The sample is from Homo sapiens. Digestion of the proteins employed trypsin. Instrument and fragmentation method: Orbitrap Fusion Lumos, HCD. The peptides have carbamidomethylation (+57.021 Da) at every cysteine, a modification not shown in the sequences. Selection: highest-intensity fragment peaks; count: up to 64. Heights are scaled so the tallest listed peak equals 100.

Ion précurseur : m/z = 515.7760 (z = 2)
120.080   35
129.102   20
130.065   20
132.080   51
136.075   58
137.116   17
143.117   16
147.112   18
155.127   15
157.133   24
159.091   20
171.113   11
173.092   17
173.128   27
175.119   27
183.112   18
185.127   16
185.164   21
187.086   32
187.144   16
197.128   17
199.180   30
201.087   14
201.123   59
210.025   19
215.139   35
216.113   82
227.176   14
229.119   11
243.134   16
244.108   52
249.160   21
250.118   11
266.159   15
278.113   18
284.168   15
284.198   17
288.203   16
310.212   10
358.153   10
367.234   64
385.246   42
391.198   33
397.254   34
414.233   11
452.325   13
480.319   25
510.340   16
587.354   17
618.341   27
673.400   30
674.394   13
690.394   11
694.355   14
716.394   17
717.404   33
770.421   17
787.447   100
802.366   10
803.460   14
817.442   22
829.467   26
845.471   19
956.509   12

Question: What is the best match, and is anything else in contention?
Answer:
#1 GWNYILEK[+8.0142] [secure]

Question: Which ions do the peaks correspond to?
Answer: 787.447 y6, 216.113 a2, 136.075 immonium Y, 244.108 b2, 397.254 y3, 391.198 internal-NYI, 673.400 y5, 159.091 immonium W, 770.421 y6-NH3, 137.116 y1-H2O, 510.340 y4, 284.168 y2, 155.127 y1, 266.159 y2-H2O, 956.509 y7-NH3, 358.153 b3

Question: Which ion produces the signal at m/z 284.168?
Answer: Identity of m/z 284.168: y2 - the last 2 residues (EK), charge 1+.

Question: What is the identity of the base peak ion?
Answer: The identity of the m/z 787.447 peak is y6: the last 6 residues (NYILEK), charge 1+.